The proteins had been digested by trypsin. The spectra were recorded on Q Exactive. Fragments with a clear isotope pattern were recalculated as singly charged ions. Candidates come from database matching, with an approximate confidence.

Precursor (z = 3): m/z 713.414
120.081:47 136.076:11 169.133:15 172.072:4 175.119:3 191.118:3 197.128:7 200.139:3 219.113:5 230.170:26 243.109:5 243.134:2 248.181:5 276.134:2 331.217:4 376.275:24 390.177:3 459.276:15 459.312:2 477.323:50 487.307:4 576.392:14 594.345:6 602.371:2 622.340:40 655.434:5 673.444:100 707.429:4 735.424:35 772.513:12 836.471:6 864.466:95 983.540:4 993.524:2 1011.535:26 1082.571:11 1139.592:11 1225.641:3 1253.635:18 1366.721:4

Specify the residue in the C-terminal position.
K = lysine.

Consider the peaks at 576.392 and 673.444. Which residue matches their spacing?
The peaks are 97.052 apart, matching proline (P) with residue mass 97.053.

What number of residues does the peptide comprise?
15 residues long.

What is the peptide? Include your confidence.
[TMT6plex]-TQYLEFAGNIVPVTK[TMT6plex] - 0.99

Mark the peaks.
376.275 is y(1)+; 477.323 is y(2)+; 576.392 is y(3)+; 673.444 is y(4)+; 772.513 is y(5)+; 331.217 is b(1)+; 459.276 is b(2)+; 622.340 is b(3)+; 735.424 is b(4)+; 864.466 is b(5)+; 1011.535 is b(6)+; 1082.571 is b(7)+; 1139.592 is b(8)+; 1253.635 is b(9)+; 1366.721 is b(10)+; 459.312 is y(2)-H2O+; 655.434 is y(4)-H2O+; 993.524 is b(6)-H2O+; 594.345 is a(3)+; 707.429 is a(4)+; 836.471 is a(5)+; 983.540 is a(6)+; 1225.641 is a(9)+; 169.133 is int VP-CO; 172.072 is int GN; 191.118 is int FA-CO; 197.128 is int VP; 219.113 is int FA; 243.109 is int AGN; 243.134 is int LE; 276.134 is int FAG; 390.177 is int FAGN; 120.081 is Imm-F; 136.076 is Imm-Y; 230.170 is whole tag

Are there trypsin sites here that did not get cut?
Count: 0.

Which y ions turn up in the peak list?
y1, y2, y3, y4 and y5.

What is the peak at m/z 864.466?
m/z 864.466 is assigned as b(5)+, that is, the first 5 residues (TQYLE), charge 1+.

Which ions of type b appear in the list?
b1, b2, b3, b4, b5, b6, b7, b8, b9 and b10.